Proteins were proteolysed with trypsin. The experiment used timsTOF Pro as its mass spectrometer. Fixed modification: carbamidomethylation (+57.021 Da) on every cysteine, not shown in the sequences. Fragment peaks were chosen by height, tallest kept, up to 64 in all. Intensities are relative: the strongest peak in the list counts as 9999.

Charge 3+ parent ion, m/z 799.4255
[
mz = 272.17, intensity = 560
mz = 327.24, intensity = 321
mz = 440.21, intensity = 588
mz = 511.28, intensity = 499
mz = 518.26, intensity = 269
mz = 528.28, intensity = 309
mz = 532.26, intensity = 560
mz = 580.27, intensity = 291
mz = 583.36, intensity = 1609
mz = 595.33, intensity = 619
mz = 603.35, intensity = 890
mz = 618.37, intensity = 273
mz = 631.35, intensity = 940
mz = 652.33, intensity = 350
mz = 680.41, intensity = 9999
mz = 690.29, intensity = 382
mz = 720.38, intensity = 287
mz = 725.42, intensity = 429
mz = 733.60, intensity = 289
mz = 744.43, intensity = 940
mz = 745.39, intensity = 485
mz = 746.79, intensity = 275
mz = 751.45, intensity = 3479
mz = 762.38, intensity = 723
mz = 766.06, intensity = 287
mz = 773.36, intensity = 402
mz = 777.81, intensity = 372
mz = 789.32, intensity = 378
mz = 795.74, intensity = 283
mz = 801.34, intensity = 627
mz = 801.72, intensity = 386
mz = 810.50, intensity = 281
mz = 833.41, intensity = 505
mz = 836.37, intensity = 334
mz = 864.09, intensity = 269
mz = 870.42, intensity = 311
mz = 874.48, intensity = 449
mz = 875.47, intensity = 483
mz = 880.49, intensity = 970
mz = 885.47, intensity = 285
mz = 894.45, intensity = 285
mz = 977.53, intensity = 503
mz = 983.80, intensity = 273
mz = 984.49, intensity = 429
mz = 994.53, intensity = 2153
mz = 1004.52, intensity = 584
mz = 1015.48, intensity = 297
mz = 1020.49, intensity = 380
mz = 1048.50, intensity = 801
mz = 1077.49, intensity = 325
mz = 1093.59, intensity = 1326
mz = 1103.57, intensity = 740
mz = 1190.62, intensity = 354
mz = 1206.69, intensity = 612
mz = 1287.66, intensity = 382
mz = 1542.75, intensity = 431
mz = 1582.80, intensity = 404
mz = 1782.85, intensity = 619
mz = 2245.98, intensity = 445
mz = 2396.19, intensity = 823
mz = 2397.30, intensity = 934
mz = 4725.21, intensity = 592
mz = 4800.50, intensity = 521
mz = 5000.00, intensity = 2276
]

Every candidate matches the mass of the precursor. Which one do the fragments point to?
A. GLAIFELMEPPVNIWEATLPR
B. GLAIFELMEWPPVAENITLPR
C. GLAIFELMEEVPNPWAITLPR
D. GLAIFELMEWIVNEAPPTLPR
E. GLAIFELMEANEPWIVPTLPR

Option: D; peptide: GLAIFELMEWIVNEAPPTLPR. Matched b and y fragment ions: 5 for A, 7 for B, 5 for C, 12 for D and 6 for E.

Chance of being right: 0.99
Explained peaks: 272.17 y_2 | 583.36 y_5 | 595.33 y_11-NH3++ | 603.35 a_6 | 631.35 b_6 | 680.41 y_6 | 744.43 b_7 | 751.45 y_7 | 875.47 b_8 | 880.49 y_8 | 994.53 y_9 | 1004.52 b_9 | 1093.59 y_10 | 1206.69 y_11